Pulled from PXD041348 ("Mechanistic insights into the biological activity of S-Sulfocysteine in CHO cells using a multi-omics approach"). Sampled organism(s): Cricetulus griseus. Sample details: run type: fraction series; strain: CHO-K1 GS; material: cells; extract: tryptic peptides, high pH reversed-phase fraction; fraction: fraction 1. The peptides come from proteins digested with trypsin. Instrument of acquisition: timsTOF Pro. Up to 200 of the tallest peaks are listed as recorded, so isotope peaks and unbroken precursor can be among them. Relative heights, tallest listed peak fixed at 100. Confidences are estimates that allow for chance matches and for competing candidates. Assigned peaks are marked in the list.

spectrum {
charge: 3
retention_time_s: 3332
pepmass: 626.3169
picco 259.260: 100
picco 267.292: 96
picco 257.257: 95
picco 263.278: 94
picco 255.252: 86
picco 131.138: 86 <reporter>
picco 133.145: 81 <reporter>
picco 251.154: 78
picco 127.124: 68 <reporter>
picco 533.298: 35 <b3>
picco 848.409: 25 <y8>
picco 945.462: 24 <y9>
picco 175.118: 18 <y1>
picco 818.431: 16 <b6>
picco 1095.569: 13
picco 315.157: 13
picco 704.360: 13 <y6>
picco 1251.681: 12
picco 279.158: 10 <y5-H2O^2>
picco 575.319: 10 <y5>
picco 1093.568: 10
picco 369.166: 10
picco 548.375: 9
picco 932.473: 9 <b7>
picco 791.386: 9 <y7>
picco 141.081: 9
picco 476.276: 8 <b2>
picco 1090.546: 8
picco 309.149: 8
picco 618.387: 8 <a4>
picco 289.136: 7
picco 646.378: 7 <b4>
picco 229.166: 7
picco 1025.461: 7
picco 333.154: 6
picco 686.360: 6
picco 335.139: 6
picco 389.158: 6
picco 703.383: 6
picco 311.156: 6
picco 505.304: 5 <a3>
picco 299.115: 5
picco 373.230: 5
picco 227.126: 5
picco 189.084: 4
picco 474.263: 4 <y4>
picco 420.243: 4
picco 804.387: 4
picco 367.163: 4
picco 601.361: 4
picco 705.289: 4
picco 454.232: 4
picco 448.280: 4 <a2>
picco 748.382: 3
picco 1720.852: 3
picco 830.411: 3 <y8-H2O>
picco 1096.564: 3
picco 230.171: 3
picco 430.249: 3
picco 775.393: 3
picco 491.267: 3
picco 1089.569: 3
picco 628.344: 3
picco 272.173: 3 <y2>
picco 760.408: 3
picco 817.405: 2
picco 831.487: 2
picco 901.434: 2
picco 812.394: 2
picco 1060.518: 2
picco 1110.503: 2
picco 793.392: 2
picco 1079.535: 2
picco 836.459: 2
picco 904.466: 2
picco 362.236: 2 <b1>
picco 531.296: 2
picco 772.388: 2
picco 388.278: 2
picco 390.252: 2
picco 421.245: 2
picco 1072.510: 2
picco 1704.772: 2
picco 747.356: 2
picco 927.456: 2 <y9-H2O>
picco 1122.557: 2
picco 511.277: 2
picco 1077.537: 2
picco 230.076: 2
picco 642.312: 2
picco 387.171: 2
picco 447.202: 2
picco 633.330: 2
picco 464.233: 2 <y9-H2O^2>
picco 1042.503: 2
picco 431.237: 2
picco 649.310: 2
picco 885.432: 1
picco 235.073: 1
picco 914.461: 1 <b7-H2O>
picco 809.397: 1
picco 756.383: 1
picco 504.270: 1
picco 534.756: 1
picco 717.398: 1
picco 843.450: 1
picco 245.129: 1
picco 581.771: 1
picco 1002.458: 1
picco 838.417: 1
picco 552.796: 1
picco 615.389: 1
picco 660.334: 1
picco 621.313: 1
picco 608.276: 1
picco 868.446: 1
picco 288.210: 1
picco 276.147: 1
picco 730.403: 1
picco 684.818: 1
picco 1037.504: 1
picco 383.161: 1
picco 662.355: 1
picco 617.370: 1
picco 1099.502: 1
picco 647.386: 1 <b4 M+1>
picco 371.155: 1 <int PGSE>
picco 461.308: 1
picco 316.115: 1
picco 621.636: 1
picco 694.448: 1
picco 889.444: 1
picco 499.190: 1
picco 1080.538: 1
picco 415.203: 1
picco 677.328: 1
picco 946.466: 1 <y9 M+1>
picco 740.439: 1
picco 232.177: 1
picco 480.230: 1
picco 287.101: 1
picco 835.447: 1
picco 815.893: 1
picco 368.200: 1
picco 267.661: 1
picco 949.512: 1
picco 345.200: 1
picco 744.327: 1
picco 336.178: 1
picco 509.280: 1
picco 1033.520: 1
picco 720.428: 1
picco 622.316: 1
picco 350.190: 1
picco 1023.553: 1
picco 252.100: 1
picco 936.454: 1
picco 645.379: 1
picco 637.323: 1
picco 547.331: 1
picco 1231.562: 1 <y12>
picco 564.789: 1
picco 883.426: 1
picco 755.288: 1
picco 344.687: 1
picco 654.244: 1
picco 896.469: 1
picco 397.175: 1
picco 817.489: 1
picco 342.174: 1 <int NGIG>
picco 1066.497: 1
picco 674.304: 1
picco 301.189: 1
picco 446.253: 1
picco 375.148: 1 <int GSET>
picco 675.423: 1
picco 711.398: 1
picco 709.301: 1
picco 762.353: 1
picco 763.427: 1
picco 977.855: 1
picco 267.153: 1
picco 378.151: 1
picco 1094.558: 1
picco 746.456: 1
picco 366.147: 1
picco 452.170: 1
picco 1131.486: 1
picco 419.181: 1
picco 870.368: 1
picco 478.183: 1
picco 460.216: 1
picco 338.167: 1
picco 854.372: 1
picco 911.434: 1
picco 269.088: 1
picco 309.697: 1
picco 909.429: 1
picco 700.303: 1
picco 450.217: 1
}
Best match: [+304.2071]-GNGIGDNPGSETTTPR (99%)
Modified residues: a TMTpro tag on the N-terminus | Theoretical neutral mass: 1875.9247 Da | Precursor mass error: +2.2 ppm | Cleavages seen: 13 of 15 | Protein: Lipopolysaccharide-responsive and beige-like anchor protein (Lrba, A0A9J7F2H9) | Protein positions: 2674-2689 | Order not shown by the fragments: G5-D6